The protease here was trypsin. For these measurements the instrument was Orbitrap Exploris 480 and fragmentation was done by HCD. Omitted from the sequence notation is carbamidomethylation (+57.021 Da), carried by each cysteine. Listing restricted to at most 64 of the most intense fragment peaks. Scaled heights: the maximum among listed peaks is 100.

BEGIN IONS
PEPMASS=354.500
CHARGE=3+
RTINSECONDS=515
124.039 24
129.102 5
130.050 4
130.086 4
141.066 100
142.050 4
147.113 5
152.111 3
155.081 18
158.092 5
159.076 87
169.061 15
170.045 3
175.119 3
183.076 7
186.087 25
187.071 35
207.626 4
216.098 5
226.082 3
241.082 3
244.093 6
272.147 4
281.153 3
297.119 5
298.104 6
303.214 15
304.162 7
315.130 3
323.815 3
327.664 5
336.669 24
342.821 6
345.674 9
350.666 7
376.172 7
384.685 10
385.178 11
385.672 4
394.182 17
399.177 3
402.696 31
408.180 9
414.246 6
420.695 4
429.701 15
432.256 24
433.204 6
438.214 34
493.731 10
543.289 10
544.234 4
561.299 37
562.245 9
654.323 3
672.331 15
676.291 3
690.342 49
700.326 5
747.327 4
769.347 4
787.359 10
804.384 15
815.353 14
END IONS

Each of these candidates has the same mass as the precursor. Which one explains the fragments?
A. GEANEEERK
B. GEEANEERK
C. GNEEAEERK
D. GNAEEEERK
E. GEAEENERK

GEANEEERK, option A. For the b and y ions, the match counts are 12 for A, 8 for B, 6 for C, 8 for D and 8 for E.

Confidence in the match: high, 99%
Interpreted peaks:
mz,ion
129.102,y1-18
130.086,y1-17
147.113,y1
152.111,y2^2
158.092,int(AN-28)
159.076,a2
169.061,b2-18
186.087,int(AN)
187.071,b2
207.626,y3-18^2
216.098,int(NE-28)
226.082,int(NE-18)
244.093,int(NE)
272.147,y4-18^2
281.153,y4^2
297.119,int(EAN-18)
303.214,y2
315.130,int(EAN)
336.669,y5-18^2
345.674,y5^2
394.182,y6-17^2
402.696,y6^2
414.246,y3-18
429.701,y7-17^2
432.256,y3
438.214,y7^2
493.731,y8-18^2
543.289,y4-18
544.234,int(EEER)
561.299,y4
672.331,y5-18
690.342,y5
787.359,y6-17
804.384,y6